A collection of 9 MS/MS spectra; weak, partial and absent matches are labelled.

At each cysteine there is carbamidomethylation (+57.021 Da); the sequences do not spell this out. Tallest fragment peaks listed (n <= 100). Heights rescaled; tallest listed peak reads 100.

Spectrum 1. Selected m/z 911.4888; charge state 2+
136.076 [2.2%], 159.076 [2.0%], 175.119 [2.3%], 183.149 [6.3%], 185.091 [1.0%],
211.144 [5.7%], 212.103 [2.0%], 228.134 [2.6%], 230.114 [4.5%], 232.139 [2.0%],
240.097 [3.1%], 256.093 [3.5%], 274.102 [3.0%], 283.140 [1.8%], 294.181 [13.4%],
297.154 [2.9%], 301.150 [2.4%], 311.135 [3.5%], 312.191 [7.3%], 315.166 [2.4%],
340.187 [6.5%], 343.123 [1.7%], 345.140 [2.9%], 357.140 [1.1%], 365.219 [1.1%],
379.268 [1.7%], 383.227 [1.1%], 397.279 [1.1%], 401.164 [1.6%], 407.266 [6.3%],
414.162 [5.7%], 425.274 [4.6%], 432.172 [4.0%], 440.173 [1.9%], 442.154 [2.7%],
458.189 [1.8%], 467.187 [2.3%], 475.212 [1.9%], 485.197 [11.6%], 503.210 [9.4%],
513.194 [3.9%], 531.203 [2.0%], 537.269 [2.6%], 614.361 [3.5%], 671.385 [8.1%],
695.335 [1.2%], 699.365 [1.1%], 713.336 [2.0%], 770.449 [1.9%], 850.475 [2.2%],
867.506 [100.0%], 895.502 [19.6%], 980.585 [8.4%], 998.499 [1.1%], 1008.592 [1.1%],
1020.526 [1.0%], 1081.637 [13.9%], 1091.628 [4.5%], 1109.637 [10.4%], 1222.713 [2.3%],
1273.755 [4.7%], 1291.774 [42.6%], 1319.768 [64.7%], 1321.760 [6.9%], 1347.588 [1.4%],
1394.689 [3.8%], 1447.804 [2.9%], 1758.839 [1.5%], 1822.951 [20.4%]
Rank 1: ASDTGAPIT(+27.99)IPVGPATLGR - highly likely, 90%
Modifications: formylation on T9
Mass error: -0.1 ppm
Bonds covered: 14 of 18
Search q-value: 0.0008
Precursor neutral mass: 1820.963 Da
Peak annotations:
159.076 → b2
175.119 → y1
183.149 → int. PI-CO
211.144 → int. PI
212.103 → int. TGA-H2O
230.114 → int. TGA
232.139 → y2
256.093 → b3-H2O
274.102 → b3
340.187 → int. PIT(+27.99)
345.140 → int. DTGA
357.140 → b4-H2O
383.227 → int. PATL
414.162 → b5-H2O
432.172 → b5
475.212 → a6
485.197 → b6-H2O
503.210 → b6
614.361 → y6
671.385 → y7
695.335 → b8-H2O
713.336 → b8
770.449 → y8
850.475 → y9-NH3
867.506 → y9
980.585 → y10
1091.628 → y11-H2O
1109.637 → y11
1222.713 → y12
1319.768 → y13
1447.804 → y15

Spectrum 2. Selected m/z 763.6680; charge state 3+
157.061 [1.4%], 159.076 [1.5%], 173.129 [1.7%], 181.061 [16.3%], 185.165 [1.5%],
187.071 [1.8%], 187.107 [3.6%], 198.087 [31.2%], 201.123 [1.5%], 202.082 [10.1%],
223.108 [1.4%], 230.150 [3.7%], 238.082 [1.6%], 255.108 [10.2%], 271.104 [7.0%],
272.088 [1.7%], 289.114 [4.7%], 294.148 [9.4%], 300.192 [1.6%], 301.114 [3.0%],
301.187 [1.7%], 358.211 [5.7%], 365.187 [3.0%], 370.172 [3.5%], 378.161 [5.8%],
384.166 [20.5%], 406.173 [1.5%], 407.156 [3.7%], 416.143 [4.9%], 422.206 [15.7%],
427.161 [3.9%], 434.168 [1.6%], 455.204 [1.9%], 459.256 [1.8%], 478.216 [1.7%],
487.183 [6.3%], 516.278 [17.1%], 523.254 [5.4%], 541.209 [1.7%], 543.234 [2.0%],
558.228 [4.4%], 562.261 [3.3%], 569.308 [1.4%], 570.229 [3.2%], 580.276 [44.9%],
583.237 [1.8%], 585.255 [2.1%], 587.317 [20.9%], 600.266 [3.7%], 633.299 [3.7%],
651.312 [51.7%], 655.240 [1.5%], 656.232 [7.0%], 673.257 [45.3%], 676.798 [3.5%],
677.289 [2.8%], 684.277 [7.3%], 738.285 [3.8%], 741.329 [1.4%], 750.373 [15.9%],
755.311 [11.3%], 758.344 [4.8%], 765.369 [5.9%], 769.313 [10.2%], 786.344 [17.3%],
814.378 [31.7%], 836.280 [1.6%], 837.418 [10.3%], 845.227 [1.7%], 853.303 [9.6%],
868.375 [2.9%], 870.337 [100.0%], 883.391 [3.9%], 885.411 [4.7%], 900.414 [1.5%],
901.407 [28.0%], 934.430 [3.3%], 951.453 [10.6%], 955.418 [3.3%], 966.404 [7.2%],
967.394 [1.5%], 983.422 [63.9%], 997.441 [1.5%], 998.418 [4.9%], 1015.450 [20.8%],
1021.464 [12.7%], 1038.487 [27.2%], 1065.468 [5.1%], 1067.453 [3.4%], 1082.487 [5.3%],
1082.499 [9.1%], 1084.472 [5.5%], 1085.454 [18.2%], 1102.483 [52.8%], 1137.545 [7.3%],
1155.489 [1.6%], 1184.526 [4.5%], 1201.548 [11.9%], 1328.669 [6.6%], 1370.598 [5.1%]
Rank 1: no reliable match
Precursor neutral mass: 2287.982 Da

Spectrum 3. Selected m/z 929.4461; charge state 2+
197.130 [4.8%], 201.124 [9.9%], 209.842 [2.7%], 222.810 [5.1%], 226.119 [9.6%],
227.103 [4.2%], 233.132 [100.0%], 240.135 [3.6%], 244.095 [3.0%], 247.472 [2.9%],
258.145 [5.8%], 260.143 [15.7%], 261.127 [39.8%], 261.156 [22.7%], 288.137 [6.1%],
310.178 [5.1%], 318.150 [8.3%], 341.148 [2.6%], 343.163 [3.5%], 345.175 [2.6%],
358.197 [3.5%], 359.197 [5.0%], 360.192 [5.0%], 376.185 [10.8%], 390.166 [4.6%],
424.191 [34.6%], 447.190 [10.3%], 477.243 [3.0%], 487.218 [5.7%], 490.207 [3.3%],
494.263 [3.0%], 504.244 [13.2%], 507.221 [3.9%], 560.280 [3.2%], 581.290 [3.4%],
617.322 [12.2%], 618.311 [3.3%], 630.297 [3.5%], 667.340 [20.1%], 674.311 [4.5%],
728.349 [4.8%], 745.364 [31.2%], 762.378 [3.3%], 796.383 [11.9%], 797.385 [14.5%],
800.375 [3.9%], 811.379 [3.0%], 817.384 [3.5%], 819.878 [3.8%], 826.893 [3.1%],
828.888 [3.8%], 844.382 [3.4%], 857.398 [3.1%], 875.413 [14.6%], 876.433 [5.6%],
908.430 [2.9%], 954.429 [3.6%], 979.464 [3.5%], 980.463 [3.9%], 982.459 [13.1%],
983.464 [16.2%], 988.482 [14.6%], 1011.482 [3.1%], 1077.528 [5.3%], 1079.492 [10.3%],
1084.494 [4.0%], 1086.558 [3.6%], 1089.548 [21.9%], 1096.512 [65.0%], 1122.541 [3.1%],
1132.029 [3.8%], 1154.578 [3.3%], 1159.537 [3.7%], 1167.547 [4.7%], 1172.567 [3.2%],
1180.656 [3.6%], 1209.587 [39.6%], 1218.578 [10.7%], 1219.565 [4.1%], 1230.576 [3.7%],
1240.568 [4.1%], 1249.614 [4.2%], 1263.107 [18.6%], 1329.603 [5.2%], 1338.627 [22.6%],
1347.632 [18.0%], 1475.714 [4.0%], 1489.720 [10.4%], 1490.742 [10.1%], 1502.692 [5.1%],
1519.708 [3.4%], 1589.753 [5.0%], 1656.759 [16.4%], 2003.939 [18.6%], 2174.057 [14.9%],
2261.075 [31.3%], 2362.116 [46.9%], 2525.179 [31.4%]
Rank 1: TVGPYELNWETQQYK at M+2 - almost certain, 99%
Modifications: none
Bonds covered: 9 of 14
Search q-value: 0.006
Precursor neutral mass: 1856.878 Da (M+2 peak)
Peak annotations:
201.124 → b2
240.135 → b3-H2O
258.145 → b3
310.178 → y2
390.166 → int. PYE
447.190 → int. GPYE
487.218 → int. ETQQ
667.340 → y5
796.383 → y6
797.385 → y6 iso1
819.878 → y13-NH3^2
857.398 → b8-NH3
982.459 → y7
983.464 → y7 iso1
1079.492 → y8-NH3
1096.512 → y8
1209.587 → y9
1338.627 → y10

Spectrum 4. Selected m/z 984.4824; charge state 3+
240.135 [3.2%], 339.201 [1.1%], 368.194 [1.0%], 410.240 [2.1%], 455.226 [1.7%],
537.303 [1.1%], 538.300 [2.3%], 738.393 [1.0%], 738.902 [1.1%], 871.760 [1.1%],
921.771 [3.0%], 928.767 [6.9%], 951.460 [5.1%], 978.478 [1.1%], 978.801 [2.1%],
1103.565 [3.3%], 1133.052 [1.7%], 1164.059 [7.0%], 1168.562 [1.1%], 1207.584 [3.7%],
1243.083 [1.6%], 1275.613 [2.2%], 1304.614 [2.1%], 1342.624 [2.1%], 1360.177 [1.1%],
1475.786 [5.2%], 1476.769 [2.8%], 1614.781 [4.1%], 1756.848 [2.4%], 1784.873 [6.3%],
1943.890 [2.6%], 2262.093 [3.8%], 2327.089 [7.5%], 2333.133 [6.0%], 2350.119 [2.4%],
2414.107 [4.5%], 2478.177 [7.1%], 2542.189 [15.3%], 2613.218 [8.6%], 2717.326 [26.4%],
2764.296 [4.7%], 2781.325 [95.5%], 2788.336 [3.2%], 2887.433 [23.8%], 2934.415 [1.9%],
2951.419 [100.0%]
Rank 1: no reliable match
Precursor neutral mass: 2950.425 Da

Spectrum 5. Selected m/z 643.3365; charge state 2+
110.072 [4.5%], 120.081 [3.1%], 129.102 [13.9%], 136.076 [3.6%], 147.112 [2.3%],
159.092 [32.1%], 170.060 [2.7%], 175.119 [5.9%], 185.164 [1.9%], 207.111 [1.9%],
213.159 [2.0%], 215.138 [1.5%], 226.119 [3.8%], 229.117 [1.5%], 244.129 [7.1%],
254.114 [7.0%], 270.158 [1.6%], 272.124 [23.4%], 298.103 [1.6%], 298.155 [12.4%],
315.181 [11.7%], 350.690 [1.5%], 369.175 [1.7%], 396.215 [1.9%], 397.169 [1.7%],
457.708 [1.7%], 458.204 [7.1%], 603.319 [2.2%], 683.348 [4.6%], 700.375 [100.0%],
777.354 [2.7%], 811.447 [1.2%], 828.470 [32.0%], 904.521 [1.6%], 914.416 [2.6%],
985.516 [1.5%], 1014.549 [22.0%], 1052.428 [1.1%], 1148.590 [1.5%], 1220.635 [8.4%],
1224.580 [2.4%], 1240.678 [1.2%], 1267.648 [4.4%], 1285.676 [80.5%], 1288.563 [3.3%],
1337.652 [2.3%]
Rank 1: (+27.99)-GSVWKPNSNLR - more likely than not, 65% or GS(+27.99)VWKPNSNLR - less likely, 15% or other - less likely, 20%
Precursor neutral mass: 1284.658 Da
Peak annotations under the best match:
159.092 → imm(W)
175.119 → y1
244.129 → a3
254.114 → b3-H2O
272.124 → b3
315.181 → int. WK
350.690 → y6^2
458.204 → b4
603.319 → y5
683.348 → b6
700.375 → y6
811.447 → y7-NH3
828.470 → y7
1014.549 → y8

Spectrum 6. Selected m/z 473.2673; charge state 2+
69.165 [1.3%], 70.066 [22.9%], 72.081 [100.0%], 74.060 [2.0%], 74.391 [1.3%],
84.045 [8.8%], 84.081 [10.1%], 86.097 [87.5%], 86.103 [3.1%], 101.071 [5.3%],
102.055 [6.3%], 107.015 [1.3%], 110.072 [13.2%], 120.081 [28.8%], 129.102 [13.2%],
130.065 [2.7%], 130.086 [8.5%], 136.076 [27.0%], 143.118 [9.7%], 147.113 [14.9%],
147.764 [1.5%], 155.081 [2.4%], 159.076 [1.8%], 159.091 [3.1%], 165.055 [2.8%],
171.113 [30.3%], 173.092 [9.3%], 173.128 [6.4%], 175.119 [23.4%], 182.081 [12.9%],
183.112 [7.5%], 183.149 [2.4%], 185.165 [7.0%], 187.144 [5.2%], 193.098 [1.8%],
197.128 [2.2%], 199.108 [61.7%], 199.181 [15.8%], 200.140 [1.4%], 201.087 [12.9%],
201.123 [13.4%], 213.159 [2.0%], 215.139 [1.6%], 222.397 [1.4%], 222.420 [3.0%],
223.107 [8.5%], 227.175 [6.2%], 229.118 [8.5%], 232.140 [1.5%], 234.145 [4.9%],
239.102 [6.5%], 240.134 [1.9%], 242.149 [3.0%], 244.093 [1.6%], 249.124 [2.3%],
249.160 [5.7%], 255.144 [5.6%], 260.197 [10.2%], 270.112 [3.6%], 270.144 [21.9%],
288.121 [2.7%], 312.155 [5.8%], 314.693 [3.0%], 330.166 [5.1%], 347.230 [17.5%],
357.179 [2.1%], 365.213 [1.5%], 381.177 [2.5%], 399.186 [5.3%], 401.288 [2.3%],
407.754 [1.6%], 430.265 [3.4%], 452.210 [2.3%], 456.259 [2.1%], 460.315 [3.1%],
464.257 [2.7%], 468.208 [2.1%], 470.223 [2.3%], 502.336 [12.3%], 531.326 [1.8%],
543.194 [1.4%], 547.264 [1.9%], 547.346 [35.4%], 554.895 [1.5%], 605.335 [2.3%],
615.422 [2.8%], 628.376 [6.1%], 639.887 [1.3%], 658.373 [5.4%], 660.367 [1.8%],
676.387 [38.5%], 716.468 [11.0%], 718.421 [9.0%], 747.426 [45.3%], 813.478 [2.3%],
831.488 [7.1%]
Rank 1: (+27.99)-AVAESLSLK - more likely than not, 80% or other - less likely, 20%
Precursor neutral mass: 944.520 Da
Peak annotations:
72.081 → imm(V)
84.045 → imm(E-H2O)
84.081 → imm(K-NH3)
86.097 → imm(L/I)
102.055 → imm(E)
129.102 → y1-H2O
130.086 → y1-NH3
147.113 → y1
171.113 → a2
173.092 → int. AE-CO
173.128 → int. SL-CO
183.112 → int. SL-H2O
199.108 → b2
201.087 → int. AE
201.123 → int. SL
242.149 → a3
260.197 → y2
270.144 → b3
288.121 → int. AES
312.155 → int. ESL-H2O
330.166 → int. ESL
347.230 → y3
365.213 → y7-H2O^2
381.177 → b4-H2O
399.186 → b4
460.315 → y4
464.257 → precursor-H2O^2
468.208 → b5-H2O
547.346 → y5
658.373 → y6-H2O
676.387 → y6
747.426 → y7

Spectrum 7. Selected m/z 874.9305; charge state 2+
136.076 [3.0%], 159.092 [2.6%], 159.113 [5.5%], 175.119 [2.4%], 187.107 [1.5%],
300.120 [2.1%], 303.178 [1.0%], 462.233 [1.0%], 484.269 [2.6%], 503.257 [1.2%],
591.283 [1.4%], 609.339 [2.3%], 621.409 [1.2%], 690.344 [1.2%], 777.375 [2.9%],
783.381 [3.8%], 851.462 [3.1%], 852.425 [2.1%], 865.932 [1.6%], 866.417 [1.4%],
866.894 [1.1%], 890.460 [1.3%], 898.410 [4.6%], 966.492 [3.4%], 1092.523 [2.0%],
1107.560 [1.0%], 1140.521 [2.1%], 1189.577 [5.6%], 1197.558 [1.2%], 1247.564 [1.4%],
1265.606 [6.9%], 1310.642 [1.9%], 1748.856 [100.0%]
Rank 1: (+27.99)-IWRPSDDIEGIYTR - more likely than not, 75% or other - less likely, 25%
Precursor neutral mass: 1747.846 Da
Peak annotations:
136.076 → imm(Y)
159.092 → imm(W)
175.119 → y1
300.120 → int. PSD
484.269 → b3
609.339 → y5
783.381 → b6
851.462 → y7
865.932 → precursor-H2O^2
866.417 → precursor-NH3^2
898.410 → b7
966.492 → y8
1197.558 → b10
1265.606 → y11
1310.642 → b11
1748.856 → precursor

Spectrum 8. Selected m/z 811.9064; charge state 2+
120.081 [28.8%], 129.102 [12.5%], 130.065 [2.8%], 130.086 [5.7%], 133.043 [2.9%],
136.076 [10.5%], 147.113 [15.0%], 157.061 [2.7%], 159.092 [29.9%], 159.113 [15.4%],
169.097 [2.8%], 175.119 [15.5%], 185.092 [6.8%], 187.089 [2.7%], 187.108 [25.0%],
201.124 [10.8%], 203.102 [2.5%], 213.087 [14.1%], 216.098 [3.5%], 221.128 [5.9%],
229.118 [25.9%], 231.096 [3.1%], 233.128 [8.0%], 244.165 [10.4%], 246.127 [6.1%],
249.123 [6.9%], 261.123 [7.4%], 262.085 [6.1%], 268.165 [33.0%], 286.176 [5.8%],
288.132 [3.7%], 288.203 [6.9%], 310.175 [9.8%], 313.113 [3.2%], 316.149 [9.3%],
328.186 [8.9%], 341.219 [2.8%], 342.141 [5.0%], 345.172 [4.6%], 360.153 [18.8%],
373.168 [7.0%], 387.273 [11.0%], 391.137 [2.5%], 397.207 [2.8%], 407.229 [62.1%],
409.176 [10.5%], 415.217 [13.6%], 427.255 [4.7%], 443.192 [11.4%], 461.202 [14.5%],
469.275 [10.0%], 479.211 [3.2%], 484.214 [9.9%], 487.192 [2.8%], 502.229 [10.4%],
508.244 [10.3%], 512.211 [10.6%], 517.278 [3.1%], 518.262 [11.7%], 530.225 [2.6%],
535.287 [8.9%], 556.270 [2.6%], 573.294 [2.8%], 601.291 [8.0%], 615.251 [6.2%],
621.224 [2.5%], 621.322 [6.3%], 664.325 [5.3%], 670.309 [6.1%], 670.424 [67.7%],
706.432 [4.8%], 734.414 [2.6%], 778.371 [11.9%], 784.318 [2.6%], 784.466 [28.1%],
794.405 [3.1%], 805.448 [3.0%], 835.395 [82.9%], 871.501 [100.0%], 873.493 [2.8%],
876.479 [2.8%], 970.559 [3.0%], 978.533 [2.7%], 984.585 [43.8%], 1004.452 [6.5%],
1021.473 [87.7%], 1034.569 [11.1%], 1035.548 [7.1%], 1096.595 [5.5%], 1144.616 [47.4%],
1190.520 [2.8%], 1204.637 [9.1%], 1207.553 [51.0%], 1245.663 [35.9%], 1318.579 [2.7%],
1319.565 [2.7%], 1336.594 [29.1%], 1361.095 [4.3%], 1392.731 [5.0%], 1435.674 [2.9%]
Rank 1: ETFTCISNPSVVLR - highly likely, 90%
Modifications: only the fixed ones
Mass error: -9.3 ppm
Bonds covered: 10 of 13
Precursor neutral mass: 1621.798 Da
Peak annotations:
120.081 → imm(F)
133.043 → imm(C(cam))
175.119 → y1
203.102 → a2
213.087 → b2-H2O
231.096 → b2
268.165 → int. SVV-H2O
286.176 → int. SVV
288.203 → y2
360.153 → b3-H2O
387.273 → y3
461.202 → b4-H2O
479.211 → b4
670.424 → y6
784.466 → y7
871.501 → y8
984.585 → y9
1144.616 → y10
1245.663 → y11
1392.731 → y12

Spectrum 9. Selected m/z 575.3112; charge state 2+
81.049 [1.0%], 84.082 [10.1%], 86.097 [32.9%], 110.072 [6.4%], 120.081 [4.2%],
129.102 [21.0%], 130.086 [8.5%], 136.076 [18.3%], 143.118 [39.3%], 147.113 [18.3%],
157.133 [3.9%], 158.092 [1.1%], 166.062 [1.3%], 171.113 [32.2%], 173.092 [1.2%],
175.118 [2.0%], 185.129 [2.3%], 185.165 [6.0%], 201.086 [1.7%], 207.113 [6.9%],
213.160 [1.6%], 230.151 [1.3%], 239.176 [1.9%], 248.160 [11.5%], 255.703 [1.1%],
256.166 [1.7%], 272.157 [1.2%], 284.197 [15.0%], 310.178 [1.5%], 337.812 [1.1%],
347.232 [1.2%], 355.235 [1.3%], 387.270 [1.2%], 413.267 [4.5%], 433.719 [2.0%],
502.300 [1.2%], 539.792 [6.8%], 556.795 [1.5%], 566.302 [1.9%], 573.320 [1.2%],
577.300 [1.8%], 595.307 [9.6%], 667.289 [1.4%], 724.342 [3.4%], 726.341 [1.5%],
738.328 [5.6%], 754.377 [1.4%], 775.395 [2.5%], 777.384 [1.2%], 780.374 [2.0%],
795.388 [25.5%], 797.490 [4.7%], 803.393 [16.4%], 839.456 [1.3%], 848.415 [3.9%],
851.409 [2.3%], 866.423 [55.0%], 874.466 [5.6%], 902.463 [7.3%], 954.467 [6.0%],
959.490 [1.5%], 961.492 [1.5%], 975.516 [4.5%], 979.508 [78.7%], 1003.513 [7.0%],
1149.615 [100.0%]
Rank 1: AVIAAEPEVTK and a sodium ion in place of a proton (+21.982 Da), position not fixed by the fragments - highly likely, 90%
Precursor neutral mass: 1148.608 Da
Peak annotations:
84.082 → imm(K-NH3)
86.097 → imm(L/I)
129.102 → y1-H2O
130.086 → y1-NH3
143.118 → a2
147.113 → y1
157.133 → int. IA-CO
171.113 → b2
185.129 → int. IA
185.165 → int. VI-CO
213.160 → int. VI
230.151 → y2-H2O
248.160 → y2
256.166 → int. IAA
284.197 → b3
347.232 → y3
355.235 → b4
433.719 → y8^2
539.792 → y10^2
566.302 → precursor-H2O^2
573.320 → y5
577.300 → b6
724.342 → y6
775.395 → a8
777.384 → y7-H2O
795.388 → y7
803.393 → b8
848.415 → y8-H2O
866.423 → y8
874.466 → a9
902.463 → b9
961.492 → y9-H2O
975.516 → a10
979.508 → y9
1003.513 → b10
1149.615 → precursor

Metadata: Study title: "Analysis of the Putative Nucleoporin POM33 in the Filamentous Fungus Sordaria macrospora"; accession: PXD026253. This sample is of Sordaria macrospora origin. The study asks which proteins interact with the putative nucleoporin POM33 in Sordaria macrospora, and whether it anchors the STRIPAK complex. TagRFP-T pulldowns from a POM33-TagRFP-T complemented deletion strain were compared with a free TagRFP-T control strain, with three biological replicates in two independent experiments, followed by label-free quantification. Mycelium grown 3 d in liquid BMM; anti-TagRFP-T immunoprecipitation on Protein G Dynabeads; SDS-PAGE, lanes cut into 4 pieces, tryptic in-gel digestion, C18 StageTips; nanoLC C18 94 min gradient, Q Exactive HF, top10 HCD DDA; MaxQuant LFQ. The protease here was trypsin. The instrument used was Q Exactive HF. The software merged each recognised isotope cluster into one peak at charge 1.